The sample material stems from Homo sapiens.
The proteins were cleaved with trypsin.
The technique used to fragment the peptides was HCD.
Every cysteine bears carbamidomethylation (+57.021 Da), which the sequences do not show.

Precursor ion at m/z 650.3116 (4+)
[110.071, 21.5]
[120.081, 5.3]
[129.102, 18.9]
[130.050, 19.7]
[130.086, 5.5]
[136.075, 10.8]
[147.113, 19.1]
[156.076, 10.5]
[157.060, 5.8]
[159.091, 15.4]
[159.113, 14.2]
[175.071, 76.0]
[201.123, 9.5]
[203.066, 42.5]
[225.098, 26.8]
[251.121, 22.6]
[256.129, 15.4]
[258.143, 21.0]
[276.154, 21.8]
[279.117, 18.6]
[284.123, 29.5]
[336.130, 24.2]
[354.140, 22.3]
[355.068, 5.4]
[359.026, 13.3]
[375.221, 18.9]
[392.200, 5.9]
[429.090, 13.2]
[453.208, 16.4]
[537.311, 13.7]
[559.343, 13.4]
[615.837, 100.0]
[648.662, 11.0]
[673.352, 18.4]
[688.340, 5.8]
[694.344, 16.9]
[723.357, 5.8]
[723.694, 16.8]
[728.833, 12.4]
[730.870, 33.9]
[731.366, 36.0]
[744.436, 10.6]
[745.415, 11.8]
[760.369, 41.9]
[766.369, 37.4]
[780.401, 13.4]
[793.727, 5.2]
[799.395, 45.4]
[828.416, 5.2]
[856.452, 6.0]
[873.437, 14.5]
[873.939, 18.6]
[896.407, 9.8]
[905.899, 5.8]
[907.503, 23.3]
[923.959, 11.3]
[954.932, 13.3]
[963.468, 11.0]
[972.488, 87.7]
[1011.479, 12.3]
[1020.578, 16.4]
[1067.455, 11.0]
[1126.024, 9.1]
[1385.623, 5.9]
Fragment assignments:
ion	m/z
immonium H	110.071
y1-H2O	129.102
y1-NH3	130.086
y1	147.113
immonium W	159.091
a2	175.071
b2	203.066
SH internal	225.098
y2-H2O	258.143
y2	276.154
b3-H2O	284.123
ESH-H2O internal	336.130
ESH internal	354.140
y3	375.221
VESH internal	453.208
y5	559.343
y11^2	615.837
y17^3	648.662
y12^2	673.352
y18^3	694.344
y19^3	723.357
y13^2	730.870
y13^2 isotope	731.366
y7	745.415
y20^3	766.369
y14^2	780.401
y21^3	799.395
y22^3	828.416
y15^2	873.437
y15^2 isotope	873.939
y16^2	923.959
y17^2	972.488
Hits:
  DSVESHPTWVDDTRIDADAIVEK, 99%
Modifications: none
Share of listed intensity explained: 68%
Backbone bonds with an ion: 17 of 22
From protein: Early estrogen-induced gene 1 protein (EEIG1, Q5T9C2)
Location: 310-332
Species: Homo sapiens
Measured neutral mass: 2597.217 Da
Residues the ladder does not order: T13-D16, A17-D18, A19-I20